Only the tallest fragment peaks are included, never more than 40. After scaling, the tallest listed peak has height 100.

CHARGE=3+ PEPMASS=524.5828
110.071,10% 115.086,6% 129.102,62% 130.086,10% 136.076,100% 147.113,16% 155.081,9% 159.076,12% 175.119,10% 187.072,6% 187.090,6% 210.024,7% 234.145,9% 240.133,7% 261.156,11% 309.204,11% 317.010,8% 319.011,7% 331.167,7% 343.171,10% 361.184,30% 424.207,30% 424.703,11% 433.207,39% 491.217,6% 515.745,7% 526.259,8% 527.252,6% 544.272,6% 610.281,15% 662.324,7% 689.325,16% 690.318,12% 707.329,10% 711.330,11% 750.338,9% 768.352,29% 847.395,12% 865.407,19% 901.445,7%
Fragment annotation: 147.113 (y(1) +K); 261.156 (y(2) +N); 610.281 (y(5) +GEY); 711.330 (y(6) +T); 768.352 (y(7) +G); 865.407 (y(8) +P); 433.207 (y(8)++); 544.272 (b(5)); 707.329 (b(6) +Y); 129.102 (y(1)-H2O); 130.086 (y(1)-NH3); 750.338 (y(7)-H2O); 847.395 (y(8)-H2O); 240.133 (b(2)-NH3); 526.259 (b(5)-H2O); 689.325 (b(6)-H2O); 155.081 (internal-PG); 159.076 (internal-GT); 187.072 (internal-GE); 136.076 (Y immonium)
Likeliest peptide: QKGTEYPGTGEYNK, 99%
Mods: none
Theoretical neutral mass: 1570.7264 Da
Precursor error: +0.1 ppm
Matched intensity: 66%
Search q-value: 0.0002
Residues the ladder does not order: Q1-E5, G10-Y12

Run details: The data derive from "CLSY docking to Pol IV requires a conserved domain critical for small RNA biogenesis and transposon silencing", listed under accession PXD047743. Material from Arabidopsis thaliana was analysed. Experimental condition: material: flowers, immunoprecipitated. The enzyme used for digestion was trypsin. Analysis was carried out on Q Exactive.